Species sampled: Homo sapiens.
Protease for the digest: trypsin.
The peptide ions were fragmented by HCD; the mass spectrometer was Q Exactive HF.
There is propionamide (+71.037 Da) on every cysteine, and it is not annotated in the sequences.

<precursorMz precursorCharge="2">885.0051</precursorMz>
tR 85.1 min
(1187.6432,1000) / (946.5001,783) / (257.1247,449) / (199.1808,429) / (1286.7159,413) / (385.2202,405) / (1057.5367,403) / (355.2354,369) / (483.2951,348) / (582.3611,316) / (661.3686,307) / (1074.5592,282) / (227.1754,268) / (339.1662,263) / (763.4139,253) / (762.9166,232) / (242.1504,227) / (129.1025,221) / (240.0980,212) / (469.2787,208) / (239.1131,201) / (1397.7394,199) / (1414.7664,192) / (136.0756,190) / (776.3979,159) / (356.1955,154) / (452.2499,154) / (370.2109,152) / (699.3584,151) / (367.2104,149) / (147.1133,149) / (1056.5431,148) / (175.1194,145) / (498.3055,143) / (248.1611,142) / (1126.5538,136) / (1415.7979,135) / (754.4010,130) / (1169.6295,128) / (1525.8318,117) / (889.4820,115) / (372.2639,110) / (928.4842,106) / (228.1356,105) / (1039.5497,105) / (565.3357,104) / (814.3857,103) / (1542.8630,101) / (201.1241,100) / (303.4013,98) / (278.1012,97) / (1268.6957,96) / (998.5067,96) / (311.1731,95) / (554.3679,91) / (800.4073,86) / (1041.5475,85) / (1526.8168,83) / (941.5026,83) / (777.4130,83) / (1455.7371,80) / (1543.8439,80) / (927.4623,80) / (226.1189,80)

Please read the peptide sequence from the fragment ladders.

Precursor neutral mass is 1767.996 Da (m/z 885.0051, charge state 2+).

y ladder from the C-terminus, baseline water + proton = 19.018:
y1 147.1133: +128.0955 = K
y2 248.1611: +101.0478 = T
y3 385.2202: +137.0591 = H
y4 498.3055: +113.0853 = L/I
y5 661.3686: +163.0631 = Y
y6 776.3979: +115.0293 = D
y7 889.4820: +113.0841 = L/I
y8 946.5001: +57.0181 = G
y9 1074.5592: +128.0591 = Q
y10 1187.6432: +113.0840 = L/I
y11 1286.7159: +99.0727 = V
y12 1414.7664: +128.0505 = Q
MH+ minus the last y ion: 354.24 = an open gap

b series, N-terminal end first, starting from the mass of a proton (1.007):
b2 227.1754: +226.1681 = possibly L/I + L/I
b3 355.2354: +128.0600 = Q
b4 483.2951: +128.0597 = Q
b5 582.3611: +99.0660 = V

Partial sequence: [226.1681]QQVLQGLDYLHTK. L stands for leucine or isoleucine, which have the same mass.

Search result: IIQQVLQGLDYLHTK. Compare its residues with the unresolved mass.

The gap of 226.1681 is II, calculated 226.168.
Calculated mass 1767.988 Da; observed 1767.996 Da.

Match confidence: secure, 99%
Assignments: y10 (1187.64); y8 (946.50); int(QQ) (257.12); a2 (199.18); y11 (1286.72); y3 (385.22); y9-NH3 (1057.54); b3 (355.24); b4 (483.30); b5 (582.36); y5 (661.37); y9 (1074.56); b2 (227.18); y13-NH3²⁺ (763.41); y13-H2O²⁺ (762.92); int(IQ) (242.15); y1-H2O (129.10); int(IQQV) (469.28); int(HT) (239.11); y12-NH3 (1397.74); y12 (1414.77); imm Y (136.08); y6 (776.40); int(QQV) (356.20); int(IQQ) (370.21); y3-H2O (367.21); y1 (147.11); y9-H2O (1056.54); y4 (498.31); y2 (248.16); y10-H2O (1169.63); y7 (889.48); y8-H2O (928.48); int(QV) (228.14); b5-NH3 (565.34); y11-H2O (1268.70); a5 (554.37)